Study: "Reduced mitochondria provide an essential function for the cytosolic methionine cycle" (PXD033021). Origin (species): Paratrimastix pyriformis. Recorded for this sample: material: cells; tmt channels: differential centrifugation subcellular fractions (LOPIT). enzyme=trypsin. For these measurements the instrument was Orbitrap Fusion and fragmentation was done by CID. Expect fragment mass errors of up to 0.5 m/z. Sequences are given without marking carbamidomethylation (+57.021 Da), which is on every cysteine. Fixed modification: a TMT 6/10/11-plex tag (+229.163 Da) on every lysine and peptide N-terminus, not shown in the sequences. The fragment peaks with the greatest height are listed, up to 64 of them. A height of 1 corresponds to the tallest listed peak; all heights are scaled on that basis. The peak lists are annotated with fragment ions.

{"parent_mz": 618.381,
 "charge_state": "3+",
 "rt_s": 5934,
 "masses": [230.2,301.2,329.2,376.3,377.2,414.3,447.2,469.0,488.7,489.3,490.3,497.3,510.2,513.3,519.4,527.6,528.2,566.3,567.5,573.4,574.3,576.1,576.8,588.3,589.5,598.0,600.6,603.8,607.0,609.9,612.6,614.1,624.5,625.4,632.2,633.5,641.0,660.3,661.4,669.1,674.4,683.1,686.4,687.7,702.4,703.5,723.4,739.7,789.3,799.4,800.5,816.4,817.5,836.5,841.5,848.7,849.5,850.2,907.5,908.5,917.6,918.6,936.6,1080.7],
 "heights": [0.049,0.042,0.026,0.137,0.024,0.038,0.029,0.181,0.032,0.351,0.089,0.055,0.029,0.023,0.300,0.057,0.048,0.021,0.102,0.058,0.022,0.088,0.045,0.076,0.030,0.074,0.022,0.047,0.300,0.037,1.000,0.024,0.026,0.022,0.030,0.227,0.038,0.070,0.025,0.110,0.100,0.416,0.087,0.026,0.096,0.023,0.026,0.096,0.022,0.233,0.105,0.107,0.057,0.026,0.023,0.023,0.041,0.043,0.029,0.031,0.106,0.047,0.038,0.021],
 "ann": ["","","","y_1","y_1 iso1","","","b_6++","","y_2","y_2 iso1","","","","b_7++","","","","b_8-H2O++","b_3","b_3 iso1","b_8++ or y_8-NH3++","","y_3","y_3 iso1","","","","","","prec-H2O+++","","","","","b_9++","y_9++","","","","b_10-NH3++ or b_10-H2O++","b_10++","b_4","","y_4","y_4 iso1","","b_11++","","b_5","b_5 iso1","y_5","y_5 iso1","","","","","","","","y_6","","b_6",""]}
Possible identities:
1. LTEIIHTNNVLK (99%)
Modified residues: only the fixed ones; Elemental formula: C78[13C]8H147N19[15N]2O23; Intensity explained: 72%; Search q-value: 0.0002; Protein: DNA-directed RNA polymerase subunit (PAPYR_1199, A0ABQ8UWU1); Location: 273-284; Neutral mass: 1852.121 Da